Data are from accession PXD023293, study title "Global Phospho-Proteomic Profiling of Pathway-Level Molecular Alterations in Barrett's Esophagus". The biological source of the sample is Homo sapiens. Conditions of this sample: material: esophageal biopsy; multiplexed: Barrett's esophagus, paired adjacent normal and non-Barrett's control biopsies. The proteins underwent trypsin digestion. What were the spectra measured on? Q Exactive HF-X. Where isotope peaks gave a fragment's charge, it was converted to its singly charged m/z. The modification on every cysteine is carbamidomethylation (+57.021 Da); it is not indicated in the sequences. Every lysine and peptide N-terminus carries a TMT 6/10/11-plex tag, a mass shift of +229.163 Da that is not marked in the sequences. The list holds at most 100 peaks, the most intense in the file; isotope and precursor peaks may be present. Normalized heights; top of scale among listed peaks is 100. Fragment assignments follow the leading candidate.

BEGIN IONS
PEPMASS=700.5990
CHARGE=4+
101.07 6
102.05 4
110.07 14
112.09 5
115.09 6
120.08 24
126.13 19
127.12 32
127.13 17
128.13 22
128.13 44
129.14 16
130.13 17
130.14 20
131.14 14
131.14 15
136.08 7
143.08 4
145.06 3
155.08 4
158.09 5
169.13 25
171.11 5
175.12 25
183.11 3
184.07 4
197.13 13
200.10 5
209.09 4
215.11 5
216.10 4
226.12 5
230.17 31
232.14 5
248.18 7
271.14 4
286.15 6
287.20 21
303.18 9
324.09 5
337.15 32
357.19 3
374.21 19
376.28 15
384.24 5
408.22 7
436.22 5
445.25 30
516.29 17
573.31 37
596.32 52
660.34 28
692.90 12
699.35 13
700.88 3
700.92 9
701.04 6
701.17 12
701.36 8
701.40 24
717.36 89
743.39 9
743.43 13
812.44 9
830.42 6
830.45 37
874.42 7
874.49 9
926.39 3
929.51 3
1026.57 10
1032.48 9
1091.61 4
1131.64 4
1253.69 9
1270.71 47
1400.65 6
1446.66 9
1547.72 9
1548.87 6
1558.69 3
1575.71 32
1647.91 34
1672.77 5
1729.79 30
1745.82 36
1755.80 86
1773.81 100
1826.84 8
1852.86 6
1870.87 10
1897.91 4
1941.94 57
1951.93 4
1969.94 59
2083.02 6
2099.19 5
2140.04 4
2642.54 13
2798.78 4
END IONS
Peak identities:
imm E	102.05
imm R-NH3	112.09
int(AA-CO)	115.09
imm F	120.08
tag reporter	126.13
tag reporter	127.12
tag reporter	127.13
tag reporter	128.13
tag reporter	128.13
tag reporter	129.14
tag reporter	130.13
tag reporter	130.14
tag reporter	131.14
tag reporter	131.14
int(AA)	143.08
int(GS)	145.06
y1-NH3	158.09
int(PV-CO)	169.13
int(LG)	171.11
y1	175.12
int(PV)	197.13
int(GAA)	200.10
y2-NH3	215.11
int(SGA)	216.10
cleaved tag	230.17
y2	232.14
int(GAAA)	271.14
y3-NH3	286.15
b1	287.20
y3	303.18
y4-NH3	357.19
y4	374.21
b2	384.24
y5	445.25
y6	516.29
y7	573.31
b4	596.32
y8	660.34
y9	717.36
b5	743.39
y10-H2O	812.44
b6	830.42
y10	830.45
y11	929.51
y12	1026.57
b8	1032.48
b11	1446.66
a12	1547.72
b12-NH3	1558.69
b12	1575.71
b13	1672.77
a14	1745.82
b14-H2O	1755.80
b14	1773.81
b15-H2O	1852.86
b15	1870.87
a16	1941.94
b16-H2O	1951.93
b16	1969.94
b17	2083.02
b18	2140.04
Interpretation: GPPDFSSDEEREPTPVLGSGAAAAGR [very high]
Mods: only the fixed ones; Calculated mass: 2798.3674 Da; Precursor mass error: -0.2 ppm; Backbone bonds with an ion: 21 of 25; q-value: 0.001; Taxon: Homo sapiens; Precursor neutral mass: 2798.367 Da; Order taken from the database: P3-D4, S7-D8, E9-R11